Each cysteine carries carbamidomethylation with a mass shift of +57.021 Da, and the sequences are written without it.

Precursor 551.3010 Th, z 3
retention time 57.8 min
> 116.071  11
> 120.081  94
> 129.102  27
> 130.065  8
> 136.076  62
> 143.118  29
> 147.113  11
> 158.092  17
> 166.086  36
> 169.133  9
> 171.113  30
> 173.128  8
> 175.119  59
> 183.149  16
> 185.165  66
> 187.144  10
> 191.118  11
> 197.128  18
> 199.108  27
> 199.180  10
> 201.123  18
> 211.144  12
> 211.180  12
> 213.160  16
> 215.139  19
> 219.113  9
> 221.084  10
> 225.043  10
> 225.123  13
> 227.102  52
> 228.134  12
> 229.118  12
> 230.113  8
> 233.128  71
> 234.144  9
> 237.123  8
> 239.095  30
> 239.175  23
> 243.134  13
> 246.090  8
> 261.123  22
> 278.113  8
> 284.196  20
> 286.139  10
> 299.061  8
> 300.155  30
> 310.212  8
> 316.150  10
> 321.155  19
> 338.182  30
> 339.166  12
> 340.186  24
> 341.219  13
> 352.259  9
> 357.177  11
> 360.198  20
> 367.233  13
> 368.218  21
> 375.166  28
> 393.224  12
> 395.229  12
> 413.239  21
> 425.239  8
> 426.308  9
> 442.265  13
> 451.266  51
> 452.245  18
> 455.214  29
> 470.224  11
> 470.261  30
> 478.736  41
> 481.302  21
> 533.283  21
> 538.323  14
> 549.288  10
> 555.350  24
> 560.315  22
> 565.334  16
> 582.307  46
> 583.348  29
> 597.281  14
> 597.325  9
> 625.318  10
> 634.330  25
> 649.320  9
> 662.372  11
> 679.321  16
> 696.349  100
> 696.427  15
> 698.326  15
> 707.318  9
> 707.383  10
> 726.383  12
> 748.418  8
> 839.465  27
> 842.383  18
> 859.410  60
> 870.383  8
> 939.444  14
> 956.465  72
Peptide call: IGLELGLPYNMLYR
Estimated confidence: 0.99
Modifications: none | Elemental formula: C77H122N18O20S | Monoisotopic mass: 1650.8803 Da | Precursor mass error: +0.5 ppm | Backbone bonds with an ion: 11 of 13 | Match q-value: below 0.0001 | Residues whose order the peaks leave open: I1-G2, L5-G6
Explained peaks: 175.119 -> y1, 338.182 -> y2, 451.266 -> y3, 582.307 -> y4, 696.349 -> y5, 859.410 -> y6, 956.465 -> y7, 478.736 -> y7++, 171.113 -> b2, 284.196 -> b3, 413.239 -> b4, 583.348 -> b6, 696.427 -> b7, 158.092 -> y1-NH3, 321.155 -> y2-NH3, 679.321 -> y5-NH3, 842.383 -> y6-NH3, 939.444 -> y7-NH3, 470.224 -> y7-NH3++, 395.229 -> b4-H2O, 565.334 -> b6-H2O, 143.118 -> a2, 555.350 -> a6, 300.155 -> GLE internal, 375.166 -> PYN internal, 136.076 -> immonium Y

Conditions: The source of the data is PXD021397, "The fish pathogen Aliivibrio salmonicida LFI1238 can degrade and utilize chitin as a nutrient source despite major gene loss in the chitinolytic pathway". The sample originates from Aliivibrio salmonicida LFI1238. Sample conditions: strain: LFI1238; medium: minimal medium with 1% beta-chitin as sole carbon source; time: mid-exponential phase. Digestion enzyme: trypsin. Instrument: Q Exactive; fragmentation: HCD.